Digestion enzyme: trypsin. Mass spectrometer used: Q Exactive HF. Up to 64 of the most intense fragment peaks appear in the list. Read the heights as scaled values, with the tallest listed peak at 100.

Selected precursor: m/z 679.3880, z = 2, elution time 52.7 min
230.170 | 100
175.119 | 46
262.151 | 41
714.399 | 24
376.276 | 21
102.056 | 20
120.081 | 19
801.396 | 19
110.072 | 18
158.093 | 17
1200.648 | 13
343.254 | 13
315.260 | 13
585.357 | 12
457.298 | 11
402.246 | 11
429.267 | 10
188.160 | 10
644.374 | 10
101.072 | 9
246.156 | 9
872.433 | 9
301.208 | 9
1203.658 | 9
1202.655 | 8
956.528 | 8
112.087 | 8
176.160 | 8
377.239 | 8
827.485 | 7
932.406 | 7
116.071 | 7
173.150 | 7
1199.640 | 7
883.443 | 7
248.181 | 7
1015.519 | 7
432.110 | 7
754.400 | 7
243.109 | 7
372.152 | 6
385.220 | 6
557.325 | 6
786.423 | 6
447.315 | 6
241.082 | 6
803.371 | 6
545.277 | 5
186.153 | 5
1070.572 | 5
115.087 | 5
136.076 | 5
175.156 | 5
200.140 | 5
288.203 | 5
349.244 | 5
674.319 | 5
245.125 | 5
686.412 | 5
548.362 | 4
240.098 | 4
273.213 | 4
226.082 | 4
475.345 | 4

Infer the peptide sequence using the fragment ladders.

The precursor has m/z 679.3880 and charge 2+, which gives a neutral mass of 1356.761 Da.

Reading from the C-terminal end, the y series starts at water plus a proton (19.018):
y1 175.119: +156.101 = R
y2 288.203: +113.084 = L/I
y3 402.246: +114.043 = N
y5 644.374: +242.128 = a gap consistent with E + L/I
y? 1015.519: +371.145 = an open gap
Taking the last y ion from MH+ leaves 342.25 = L/I with the terminal +229.16

b ions: N-terminus first, starting mass one proton (1.007):
b1 343.254: +342.247 = L/I with the terminal +229.16
b2 457.298: +114.044 = N
b3 585.357: +128.059 = Q
b4 714.399: +129.042 = E
b5 827.485: +113.086 = L/I
b6 956.528: +129.043 = E
b7 1070.572: +114.044 = N
Interval from the last b ion to the full peptide (MH+ less H2O): 269.19 = a gap consistent with L/I + R

Answer: the peptide is [TMT6plex]-LNQELENLR, with calculated mass 1356.756 Da. The ladders do not distinguish L from I.

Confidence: confident
Explained peaks: 101.072 immonium Q; 102.056 immonium E; 112.087 immonium R-NH3; 158.093 y(1)-NH3; 175.119 y(1); 230.170 tag ion; 288.203 y(2); 315.260 a(1); 343.254 b(1); 372.152 int(NQE); 385.220 y(3)-NH3; 402.246 y(3); 457.298 b(2); 585.357 b(3); 644.374 y(5); 714.399 b(4); 827.485 b(5); 956.528 b(6); 1015.519 y(8); 1070.572 b(7)